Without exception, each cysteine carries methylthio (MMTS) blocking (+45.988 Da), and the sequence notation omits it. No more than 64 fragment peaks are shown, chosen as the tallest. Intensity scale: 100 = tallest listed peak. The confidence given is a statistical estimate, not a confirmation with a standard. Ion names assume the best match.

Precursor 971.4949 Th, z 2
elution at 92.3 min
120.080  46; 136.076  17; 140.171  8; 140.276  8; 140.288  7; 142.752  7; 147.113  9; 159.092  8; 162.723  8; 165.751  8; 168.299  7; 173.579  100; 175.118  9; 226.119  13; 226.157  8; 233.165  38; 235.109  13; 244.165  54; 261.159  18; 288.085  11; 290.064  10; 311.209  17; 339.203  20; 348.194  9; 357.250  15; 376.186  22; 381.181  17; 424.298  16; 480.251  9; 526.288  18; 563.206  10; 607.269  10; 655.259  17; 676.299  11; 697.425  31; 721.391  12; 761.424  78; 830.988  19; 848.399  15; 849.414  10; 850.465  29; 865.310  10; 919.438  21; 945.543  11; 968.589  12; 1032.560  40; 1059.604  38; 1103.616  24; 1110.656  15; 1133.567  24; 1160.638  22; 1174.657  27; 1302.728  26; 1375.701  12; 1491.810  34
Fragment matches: 147.11 is y1, 381.18 is y3, 480.25 is y4, 761.42 is y7, 945.54 is y9, 1103.62 is y11, 1174.66 is y12, 235.11 is b2, 348.19 is b3, 655.26 is b6, 697.43 is y7-CH4SO, 1110.66 is y12-CH4SO, 136.08 is imm Y
Candidate peptides:
1) YAICSALAASALPALVM(+15.99)SK (0.99)
Chemical formula: C85H144N20O25S3; Monoisotopic mass: 1940.9774 Da; Precursor error: -1.1 ppm; Cleavages seen: 10 of 18; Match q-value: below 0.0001; Source protein: Large ribosomal subunit protein uL4 (Rpl4, Q9D8E6); Residues the ladder does not order: Y1-A2, C4-A6, A9-S10, A11-L12, P13-L15, M17-S18
Likely co-fragmented peptide: FLDGDEMTLADCNLLPK [z=2] - 244.17 is y2, 261.16 is b2, 357.25 is y3, 376.19 is b3, 848.40 is y7, 919.44 is y8, 1133.57 is y10

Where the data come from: Biological source: Mus musculus. Experimental condition: material: lacrimal gland; strain: NOR/LtJ (NOD-derived); health: Sjögren's disease model (dry eye); time: 38 weeks of age; extract: urea lysate, S-Trap tryptic digest. Proteins were proteolysed with trypsin. The instrument in this experiment was Orbitrap Fusion ETD; ions were fragmented by HCD.